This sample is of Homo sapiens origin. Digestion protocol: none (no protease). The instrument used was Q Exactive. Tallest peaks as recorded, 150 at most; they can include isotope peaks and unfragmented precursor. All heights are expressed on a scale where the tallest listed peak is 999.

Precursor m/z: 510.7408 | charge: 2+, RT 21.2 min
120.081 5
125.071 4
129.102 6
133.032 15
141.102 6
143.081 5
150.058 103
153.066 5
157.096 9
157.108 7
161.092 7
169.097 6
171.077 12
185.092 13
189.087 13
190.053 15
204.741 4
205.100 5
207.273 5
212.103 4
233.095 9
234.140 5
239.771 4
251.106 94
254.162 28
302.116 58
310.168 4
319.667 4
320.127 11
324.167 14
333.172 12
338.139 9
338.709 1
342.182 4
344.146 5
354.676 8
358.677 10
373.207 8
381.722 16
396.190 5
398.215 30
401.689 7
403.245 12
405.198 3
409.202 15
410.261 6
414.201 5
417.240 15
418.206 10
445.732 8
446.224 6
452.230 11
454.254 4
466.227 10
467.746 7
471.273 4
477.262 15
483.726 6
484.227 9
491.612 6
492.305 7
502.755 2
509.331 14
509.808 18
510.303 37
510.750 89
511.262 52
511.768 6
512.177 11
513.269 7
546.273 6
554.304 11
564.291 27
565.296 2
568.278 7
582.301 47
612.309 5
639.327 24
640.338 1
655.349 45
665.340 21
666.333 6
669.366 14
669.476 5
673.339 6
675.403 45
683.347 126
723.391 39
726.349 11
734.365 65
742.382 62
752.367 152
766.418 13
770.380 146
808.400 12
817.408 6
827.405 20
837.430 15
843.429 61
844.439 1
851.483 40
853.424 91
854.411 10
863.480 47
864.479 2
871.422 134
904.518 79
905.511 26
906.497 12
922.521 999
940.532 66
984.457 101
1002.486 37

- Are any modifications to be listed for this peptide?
  No, none to report.

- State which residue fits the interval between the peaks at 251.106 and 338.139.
  They sit 87.033 apart, and that matches serine (S) (residue mass 87.032).

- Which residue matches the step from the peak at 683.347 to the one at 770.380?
  The gap is 87.033, which matches serine (S), residue mass 87.032.

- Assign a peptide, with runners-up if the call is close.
  RPGSPSTSTM
Estimated probability: 99%

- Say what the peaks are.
  y1 (150.058) | y2 (251.106) | y3 (338.139) | b2 (254.162) | b4 (398.215) | b6 (582.301) | b7 (683.347) | b7^2+ (342.182) | b8 (770.380) | b9 (871.422) | y2-18 (233.095) | y3-18 (320.127) | b5-18 (477.262) | b6-18 (564.291) | b7-18 (665.340) | b7-18^2+ (333.172) | b8-18 (752.367) | b9-18 (853.424) | a6 (554.304) | a7 (655.349) | a8 (742.382) | a9 (843.429) | b6-18 isotope (565.296) | a9 isotope (844.439)

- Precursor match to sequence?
  Error in ppm: -3.5 (calculated m/z 510.7426).

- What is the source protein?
  Transformation/transcription domain-associated protein (TRRAP, Q9Y4A5), residues 1625 to 1634.

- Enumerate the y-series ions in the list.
  y1, y2 and y3.

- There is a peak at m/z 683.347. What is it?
  That's b7 at m/z 683.347, in other words the first 7 residues (RPGSPST), charge 1+.